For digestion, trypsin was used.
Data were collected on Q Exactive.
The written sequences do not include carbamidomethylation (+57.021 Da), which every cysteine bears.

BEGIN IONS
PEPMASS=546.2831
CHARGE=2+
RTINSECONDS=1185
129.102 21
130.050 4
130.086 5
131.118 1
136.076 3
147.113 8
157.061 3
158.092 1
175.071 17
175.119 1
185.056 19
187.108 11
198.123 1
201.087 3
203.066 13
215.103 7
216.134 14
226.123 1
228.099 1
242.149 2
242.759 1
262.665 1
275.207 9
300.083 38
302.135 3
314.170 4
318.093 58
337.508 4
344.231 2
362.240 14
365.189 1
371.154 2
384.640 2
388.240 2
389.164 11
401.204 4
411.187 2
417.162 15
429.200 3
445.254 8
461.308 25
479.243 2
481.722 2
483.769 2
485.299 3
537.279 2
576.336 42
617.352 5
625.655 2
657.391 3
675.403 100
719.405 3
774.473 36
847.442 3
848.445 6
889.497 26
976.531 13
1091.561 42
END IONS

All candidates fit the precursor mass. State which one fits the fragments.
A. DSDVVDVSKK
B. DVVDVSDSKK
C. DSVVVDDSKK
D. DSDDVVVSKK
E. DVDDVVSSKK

DSDVVDVSKK, listed as A. Number of matched b and y ions: 13 for A, 7 for B, 9 for C, 10 for D and 5 for E.

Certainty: very high, 99%
Assigned peaks:
y6: 675.403
b3: 318.093
p: 1091.561
y5: 576.336
b3-H2O: 300.083
y7: 774.473
y8: 889.497
y4: 461.308
y1-H2O: 129.102
b2-H2O: 185.056
a2: 175.071
b4: 417.162
y3: 362.240
int SK: 216.134
y9: 976.531
b2: 203.066
int VS: 187.108
a4: 389.164
y2: 275.207
y1: 147.113
y8++: 445.254
int DV: 215.103
y1-NH3: 130.086
int DVV: 314.170
int SDVV: 401.204
y6-H2O: 657.391
int SDV: 302.135
int DVVD: 429.200
p-H2O++: 537.279
y3-H2O: 344.231
int SK-H2O: 198.123